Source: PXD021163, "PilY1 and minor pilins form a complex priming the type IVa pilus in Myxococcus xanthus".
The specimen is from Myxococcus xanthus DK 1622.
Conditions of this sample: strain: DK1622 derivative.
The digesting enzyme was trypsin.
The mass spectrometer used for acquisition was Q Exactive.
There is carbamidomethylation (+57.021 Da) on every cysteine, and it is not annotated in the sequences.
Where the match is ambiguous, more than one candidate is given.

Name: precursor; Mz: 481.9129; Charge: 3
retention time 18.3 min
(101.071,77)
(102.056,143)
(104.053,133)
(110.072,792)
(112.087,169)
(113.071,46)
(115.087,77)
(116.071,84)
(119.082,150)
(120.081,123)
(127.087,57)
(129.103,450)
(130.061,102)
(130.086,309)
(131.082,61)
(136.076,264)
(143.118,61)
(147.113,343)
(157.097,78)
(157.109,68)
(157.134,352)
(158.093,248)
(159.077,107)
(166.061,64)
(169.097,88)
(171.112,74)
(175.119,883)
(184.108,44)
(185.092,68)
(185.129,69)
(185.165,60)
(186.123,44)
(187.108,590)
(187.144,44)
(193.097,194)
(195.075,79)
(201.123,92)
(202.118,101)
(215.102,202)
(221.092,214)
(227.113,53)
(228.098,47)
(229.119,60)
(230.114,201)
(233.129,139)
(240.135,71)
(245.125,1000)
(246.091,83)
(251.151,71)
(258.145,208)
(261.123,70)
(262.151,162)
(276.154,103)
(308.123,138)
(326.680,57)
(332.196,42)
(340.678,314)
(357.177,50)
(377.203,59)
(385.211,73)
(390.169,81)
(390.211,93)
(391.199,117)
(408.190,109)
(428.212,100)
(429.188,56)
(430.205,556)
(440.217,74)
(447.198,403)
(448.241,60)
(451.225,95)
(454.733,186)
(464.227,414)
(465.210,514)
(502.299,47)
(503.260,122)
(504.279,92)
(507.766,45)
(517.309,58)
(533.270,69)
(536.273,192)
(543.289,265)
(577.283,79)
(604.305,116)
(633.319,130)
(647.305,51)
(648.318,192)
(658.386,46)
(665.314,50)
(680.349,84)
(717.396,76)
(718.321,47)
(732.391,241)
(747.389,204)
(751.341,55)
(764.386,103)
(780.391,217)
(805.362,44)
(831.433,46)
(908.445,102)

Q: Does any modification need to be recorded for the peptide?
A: Modifications to report: none.

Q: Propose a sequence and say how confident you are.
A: RASDIHVEPYEK
Reliability: 99%

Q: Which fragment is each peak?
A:
102.056,imm. E
110.072,imm. H
112.087,imm. R-17
129.103,y1-18
130.086,y1-17
136.076,imm. Y
147.113,y1
158.093,b3^2
258.145,y2-18
276.154,y2
340.678,b6^2
390.169,internal EPY
390.211,b7^2
430.205,b4
451.225,y7^2
454.733,b8^2
503.260,b9^2
507.766,y8^2
536.273,y4
543.289,b5
647.305,y5-18
665.314,y5
680.349,b6
764.386,y6

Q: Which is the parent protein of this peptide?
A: Type IV pilus assembly ATPase PilB (pilB, Q1D098), residues 194 to 205.

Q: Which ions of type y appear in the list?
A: y1, y2, y4, y5, y6, y7 and y8.

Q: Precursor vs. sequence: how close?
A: Theory gives m/z 481.9124; the error is then +1.0 ppm.